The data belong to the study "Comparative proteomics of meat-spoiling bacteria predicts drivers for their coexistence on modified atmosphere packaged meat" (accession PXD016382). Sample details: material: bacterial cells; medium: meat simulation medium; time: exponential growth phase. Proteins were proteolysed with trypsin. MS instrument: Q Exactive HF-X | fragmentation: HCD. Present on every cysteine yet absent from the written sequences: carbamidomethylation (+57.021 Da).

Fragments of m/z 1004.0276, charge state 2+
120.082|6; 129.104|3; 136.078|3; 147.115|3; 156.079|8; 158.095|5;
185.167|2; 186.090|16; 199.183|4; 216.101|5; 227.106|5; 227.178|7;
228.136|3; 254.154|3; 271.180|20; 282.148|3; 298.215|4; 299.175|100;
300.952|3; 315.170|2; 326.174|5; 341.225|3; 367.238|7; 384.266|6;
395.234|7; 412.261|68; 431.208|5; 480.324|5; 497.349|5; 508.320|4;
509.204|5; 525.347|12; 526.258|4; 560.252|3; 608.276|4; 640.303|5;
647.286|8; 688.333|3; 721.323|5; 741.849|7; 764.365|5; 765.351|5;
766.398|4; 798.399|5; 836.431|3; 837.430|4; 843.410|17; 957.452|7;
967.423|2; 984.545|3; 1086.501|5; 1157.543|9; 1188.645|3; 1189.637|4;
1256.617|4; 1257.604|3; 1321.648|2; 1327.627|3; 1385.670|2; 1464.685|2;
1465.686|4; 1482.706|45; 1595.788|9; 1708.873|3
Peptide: NALILPEVAENPVSEFQH
Match probability: 99%
Theoretical neutral mass: 2006.0109 Da
Bond coverage: 13 of 17
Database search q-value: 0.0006
Specificity: one end was not made by the enzyme
Order taken from the database: N1-A2, P6-E7, P12-V13, F16-Q17
Peak annotations: 120.082 is Imm-F; 156.079 is y1; 158.095 is a2; 186.090 is b2; 199.183 is internal-LI-CO; 227.106 is internal-PE; 227.178 is internal-LI; 271.180 is a3; 282.148 is b3-NH3; 298.215 is internal-ALI; 299.175 is b3; 326.174 is internal-PEV; 384.266 is a4; 395.234 is b4-NH3; 412.261 is b4; 431.208 is y3; 497.349 is a5; 508.320 is b5-NH3; 525.347 is b5; 526.258 is internal-PEVAE; 560.252 is y4; 640.303 is internal-PEVAEN; 647.286 is y5; 741.849 is y13²⁺; 798.399 is y14²⁺; 843.410 is y7; 957.452 is y8; 1086.501 is y9; 1157.543 is y10; 1256.617 is y11; 1464.685 is y13-H2O; 1465.686 is y13-NH3; 1482.706 is y13; 1595.788 is y14; 1708.873 is y15